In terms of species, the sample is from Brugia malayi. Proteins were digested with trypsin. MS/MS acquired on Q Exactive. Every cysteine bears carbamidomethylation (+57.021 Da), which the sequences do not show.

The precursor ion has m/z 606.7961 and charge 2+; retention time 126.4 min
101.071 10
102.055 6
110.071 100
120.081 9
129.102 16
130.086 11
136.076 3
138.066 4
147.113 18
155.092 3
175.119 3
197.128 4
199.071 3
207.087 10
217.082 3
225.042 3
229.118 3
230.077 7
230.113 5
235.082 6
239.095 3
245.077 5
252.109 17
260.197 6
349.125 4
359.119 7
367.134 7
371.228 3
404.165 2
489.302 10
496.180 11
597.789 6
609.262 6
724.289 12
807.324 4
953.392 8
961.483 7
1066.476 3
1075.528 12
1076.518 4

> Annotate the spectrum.
147.113 y1 +K, 260.197 y2 +I, 489.302 y4 +TQ, 961.483 y8, 1075.528 y9 +N, 252.109 b2 +HN, 367.134 b3 +D, 496.180 b4 +E, 609.262 b5 +L, 724.289 b6 +D, 953.392 b8 +TQ, 1066.476 b9 +I, 129.102 y1-H2O, 130.086 y1-NH3, 371.228 y3-NH3, 235.082 b2-NH3, 349.125 b3-H2O, 807.324 b7-H2O, 404.165 b7-H2O++, 597.789 precursor-H2O++, 199.071 internal DT-H2O, 217.082 internal DT, 229.118 internal LD, 230.077 internal ND, 230.113 internal TQ, 245.077 internal DE, 359.119 internal NDE, 101.071 imm Q, 102.055 imm E, 110.071 imm H

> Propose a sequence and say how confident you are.
HNDELDTQIK
Match confidence: 99%
Other contenders: none found

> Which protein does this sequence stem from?
Major antigen (Bma-lfi-1.2, A0A4E9EQ38), residues 862 to 871.

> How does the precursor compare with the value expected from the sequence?
The calculated value is m/z 606.7964, and the resulting error is -0.5 ppm.